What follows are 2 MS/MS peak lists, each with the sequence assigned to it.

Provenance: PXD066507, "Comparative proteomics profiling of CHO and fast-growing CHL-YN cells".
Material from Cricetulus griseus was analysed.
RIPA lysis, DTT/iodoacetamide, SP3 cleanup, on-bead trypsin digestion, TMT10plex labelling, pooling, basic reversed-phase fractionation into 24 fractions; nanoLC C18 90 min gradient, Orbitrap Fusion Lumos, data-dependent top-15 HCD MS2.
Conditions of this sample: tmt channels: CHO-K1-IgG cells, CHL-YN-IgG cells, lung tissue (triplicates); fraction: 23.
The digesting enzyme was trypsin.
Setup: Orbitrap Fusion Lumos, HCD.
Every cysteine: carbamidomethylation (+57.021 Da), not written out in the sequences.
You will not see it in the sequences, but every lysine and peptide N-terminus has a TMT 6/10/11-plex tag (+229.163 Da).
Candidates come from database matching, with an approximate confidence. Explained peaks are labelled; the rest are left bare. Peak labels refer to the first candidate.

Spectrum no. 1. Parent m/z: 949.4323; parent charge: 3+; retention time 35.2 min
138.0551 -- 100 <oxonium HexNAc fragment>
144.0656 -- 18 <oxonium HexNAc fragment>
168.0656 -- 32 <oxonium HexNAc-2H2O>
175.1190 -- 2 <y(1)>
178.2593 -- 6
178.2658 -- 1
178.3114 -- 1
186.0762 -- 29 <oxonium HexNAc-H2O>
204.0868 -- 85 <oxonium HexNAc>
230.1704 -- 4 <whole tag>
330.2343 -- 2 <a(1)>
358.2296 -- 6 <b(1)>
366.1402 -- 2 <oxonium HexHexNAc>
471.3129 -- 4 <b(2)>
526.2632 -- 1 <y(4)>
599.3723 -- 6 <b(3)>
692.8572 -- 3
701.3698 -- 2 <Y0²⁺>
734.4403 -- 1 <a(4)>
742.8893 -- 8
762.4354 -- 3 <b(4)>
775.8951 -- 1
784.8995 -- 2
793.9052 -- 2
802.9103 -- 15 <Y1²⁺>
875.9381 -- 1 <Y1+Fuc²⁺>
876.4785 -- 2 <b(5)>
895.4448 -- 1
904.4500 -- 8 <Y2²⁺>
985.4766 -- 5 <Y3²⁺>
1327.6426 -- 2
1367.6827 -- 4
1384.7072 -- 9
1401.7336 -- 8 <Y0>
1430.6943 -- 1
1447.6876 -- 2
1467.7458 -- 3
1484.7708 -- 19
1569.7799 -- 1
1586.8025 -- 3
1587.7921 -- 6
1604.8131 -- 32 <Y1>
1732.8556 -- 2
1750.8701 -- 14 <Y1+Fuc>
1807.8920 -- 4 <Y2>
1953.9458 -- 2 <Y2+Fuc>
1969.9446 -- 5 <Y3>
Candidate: QLQYN(+1444.53)STYR [0.90]
Explained intensity: 84%

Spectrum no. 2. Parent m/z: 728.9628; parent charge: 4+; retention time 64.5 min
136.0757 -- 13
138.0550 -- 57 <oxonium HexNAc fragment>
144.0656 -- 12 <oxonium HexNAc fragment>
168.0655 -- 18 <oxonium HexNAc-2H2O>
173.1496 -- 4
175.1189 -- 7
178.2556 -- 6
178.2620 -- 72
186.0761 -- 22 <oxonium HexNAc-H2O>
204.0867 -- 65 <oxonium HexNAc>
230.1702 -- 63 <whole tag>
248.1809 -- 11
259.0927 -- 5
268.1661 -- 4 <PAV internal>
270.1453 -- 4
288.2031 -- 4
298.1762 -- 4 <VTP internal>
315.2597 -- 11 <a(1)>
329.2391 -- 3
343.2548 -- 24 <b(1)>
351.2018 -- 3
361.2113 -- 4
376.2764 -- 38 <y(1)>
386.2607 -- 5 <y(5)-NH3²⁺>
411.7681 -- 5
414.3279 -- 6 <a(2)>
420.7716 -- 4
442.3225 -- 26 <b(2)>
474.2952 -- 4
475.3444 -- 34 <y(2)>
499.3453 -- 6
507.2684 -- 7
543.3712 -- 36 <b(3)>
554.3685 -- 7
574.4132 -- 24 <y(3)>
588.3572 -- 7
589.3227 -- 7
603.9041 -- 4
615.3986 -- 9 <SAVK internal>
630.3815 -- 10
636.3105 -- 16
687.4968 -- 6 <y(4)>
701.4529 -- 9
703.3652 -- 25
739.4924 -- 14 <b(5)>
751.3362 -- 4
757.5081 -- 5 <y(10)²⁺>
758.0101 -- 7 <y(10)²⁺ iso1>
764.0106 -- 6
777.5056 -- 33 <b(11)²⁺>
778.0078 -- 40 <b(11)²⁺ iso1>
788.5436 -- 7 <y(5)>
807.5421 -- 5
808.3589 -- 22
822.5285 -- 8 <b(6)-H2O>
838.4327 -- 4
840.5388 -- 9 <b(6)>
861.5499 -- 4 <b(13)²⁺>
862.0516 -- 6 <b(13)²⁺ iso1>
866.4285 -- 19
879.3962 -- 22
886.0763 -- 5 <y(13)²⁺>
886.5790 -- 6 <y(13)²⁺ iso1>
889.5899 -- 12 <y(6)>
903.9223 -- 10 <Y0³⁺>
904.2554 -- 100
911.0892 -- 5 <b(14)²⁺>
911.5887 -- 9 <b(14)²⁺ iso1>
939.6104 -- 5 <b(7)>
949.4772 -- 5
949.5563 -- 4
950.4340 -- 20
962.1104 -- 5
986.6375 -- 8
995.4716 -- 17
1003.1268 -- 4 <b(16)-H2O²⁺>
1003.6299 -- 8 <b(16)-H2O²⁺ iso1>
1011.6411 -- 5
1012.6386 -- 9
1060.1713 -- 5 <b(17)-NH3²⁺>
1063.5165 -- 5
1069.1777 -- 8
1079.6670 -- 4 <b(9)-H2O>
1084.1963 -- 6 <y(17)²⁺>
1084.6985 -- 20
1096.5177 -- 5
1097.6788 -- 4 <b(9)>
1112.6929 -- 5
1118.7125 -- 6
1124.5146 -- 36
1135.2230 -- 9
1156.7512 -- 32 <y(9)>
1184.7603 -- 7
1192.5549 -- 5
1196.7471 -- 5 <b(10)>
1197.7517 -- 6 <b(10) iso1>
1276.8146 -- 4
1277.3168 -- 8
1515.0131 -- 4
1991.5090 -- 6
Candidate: LVTPVTVSAVKPAVTTLVVK with O-linked sugar of composition HexNAc1 (+203.079 Da) (unlocalised) [0.90]